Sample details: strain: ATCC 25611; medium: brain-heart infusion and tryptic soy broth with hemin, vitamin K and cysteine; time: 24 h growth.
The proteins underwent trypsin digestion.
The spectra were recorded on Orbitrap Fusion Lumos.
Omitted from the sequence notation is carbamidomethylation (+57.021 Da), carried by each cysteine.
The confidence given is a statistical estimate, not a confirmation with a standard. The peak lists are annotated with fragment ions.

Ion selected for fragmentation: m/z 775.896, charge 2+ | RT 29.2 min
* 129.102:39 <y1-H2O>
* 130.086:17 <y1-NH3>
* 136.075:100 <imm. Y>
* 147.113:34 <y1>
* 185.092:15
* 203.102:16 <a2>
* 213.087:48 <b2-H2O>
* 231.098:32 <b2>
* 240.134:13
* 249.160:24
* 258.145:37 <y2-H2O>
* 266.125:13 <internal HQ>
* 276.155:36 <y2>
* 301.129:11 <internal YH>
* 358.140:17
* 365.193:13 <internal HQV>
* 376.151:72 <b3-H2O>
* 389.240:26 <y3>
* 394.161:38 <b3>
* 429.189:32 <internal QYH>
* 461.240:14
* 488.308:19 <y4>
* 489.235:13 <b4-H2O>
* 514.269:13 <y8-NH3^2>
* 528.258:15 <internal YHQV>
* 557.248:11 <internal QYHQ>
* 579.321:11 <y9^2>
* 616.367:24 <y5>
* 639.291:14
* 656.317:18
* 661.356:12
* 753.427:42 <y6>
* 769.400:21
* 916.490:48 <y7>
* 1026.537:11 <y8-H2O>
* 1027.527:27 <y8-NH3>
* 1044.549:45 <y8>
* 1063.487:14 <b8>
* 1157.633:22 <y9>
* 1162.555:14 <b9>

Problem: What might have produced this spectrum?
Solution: ETYIQYHQVIEK (confident)

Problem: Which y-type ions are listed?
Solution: y1, y2, y3, y4, y5, y6, y7, y8 and y9.